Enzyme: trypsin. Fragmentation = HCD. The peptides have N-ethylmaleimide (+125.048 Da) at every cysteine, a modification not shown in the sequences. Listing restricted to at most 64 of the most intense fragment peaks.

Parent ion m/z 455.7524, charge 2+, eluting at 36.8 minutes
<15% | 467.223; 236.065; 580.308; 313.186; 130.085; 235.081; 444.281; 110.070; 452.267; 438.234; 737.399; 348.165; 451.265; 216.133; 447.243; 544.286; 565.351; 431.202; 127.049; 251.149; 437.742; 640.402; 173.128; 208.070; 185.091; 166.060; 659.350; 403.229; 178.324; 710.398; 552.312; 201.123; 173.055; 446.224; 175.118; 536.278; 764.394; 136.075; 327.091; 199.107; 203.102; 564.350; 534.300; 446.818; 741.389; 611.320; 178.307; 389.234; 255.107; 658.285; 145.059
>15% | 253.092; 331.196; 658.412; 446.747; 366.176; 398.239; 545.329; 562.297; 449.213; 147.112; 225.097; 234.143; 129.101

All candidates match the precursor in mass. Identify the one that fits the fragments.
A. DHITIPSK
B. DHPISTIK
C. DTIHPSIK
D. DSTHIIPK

Option A.

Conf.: 99%
Fragment matches: 110.070 is imm. H; 129.101 is y1-H2O; 130.085 is y1-NH3; 147.112 is y1; 185.091 is int. PS; 216.133 is y2-H2O; 225.097 is a2; 234.143 is y2; 235.081 is b2-H2O; 251.149 is int. HI; 253.092 is b2; 313.186 is y3-H2O; 331.196 is y3; 348.165 is b3-H2O; 366.176 is b3; 389.234 is y7-H2O++; 398.239 is y7++; 444.281 is y4; 446.747 is p-H2O++; 447.243 is p-NH3++; 449.213 is b4-H2O; 467.223 is b4; 545.329 is y5; 552.312 is a5; 562.297 is b5-H2O; 580.308 is b5; 640.402 is y6-H2O; 658.412 is y6; 659.350 is b6-H2O; 764.394 is b7